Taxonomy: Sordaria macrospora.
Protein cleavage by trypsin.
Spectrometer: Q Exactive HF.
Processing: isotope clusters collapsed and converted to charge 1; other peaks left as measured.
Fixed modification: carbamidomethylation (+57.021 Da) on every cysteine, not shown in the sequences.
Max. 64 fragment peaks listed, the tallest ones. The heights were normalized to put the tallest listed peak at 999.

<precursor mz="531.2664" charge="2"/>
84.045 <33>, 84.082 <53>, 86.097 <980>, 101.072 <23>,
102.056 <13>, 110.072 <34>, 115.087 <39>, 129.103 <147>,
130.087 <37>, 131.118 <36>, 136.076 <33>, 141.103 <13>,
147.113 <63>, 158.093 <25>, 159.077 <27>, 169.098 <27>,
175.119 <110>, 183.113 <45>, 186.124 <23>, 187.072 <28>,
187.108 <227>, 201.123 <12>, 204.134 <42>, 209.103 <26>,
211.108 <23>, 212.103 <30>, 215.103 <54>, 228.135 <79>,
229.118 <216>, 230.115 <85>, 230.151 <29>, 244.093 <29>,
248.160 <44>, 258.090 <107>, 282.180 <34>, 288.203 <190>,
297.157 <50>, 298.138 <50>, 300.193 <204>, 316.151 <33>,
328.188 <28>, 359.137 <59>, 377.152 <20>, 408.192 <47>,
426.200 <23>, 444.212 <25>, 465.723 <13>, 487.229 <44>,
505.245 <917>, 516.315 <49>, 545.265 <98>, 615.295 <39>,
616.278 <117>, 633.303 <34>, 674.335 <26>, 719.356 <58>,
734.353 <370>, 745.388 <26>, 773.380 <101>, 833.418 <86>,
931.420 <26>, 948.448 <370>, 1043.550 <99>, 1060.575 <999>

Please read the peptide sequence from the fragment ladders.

A neutral mass of 1060.518 Da follows from the precursor at m/z 531.2664 with charge 2+.

y ladder (C-terminus first), start = water + proton (19.018):
y1 147.113: +128.095 = K
y2 248.160: +101.047 = T
y3 408.192: +160.032 = C(+57.02)
y4 505.245: +97.053 = P
y5 633.303: +128.058 = Q
y6 734.353: +101.050 = T
y7 833.418: +99.065 = V
y8 948.448: +115.030 = tentatively D
Remaining mass between the last y ion and MH+: 113.08 = L/I

b series, N-terminal residue first, counted from a proton (1.007):
b2 229.118: +228.111 = a gap consistent with D + L/I, or E + V, or M + P
b3 328.188: +99.070 = V

Combined: L[115.030]VTQPCTK. These steps give only the mass of each gap. Each L may be isoleucine.

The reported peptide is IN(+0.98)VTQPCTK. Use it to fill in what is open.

The gap of 115.030 is N(+0.98), calculated 115.027.
Total: 1060.522 Da calculated, 1060.518 Da from the precursor.

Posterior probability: 0.99
Assigned peaks:
84.045: imm. Q-NH3
84.082: imm. K-NH3
86.097: imm. L/I
101.072: imm. Q
129.103: y_1-H2O
130.087: y_1-NH3
147.113: y_1
187.108: int N(+0.98)V-CO
201.123: a_2
211.108: b_2-H2O
212.103: int TQ-H2O
215.103: int N(+0.98)V
229.118: b_2
230.115: int TQ
230.151: y_2-H2O
248.160: y_2
258.090: int PC
298.138: int N(+0.98)VT-H2O
300.193: a_3
316.151: int N(+0.98)VT
328.188: b_3
359.137: int PCT
408.192: y_3
444.212: int N(+0.98)VTQ
465.723: y_8-H2O++
487.229: y_4-H2O
505.245: y_4
615.295: y_5-H2O
616.278: y_5-NH3
633.303: y_5
734.353: y_6
833.418: y_7
931.420: y_8-NH3
948.448: y_8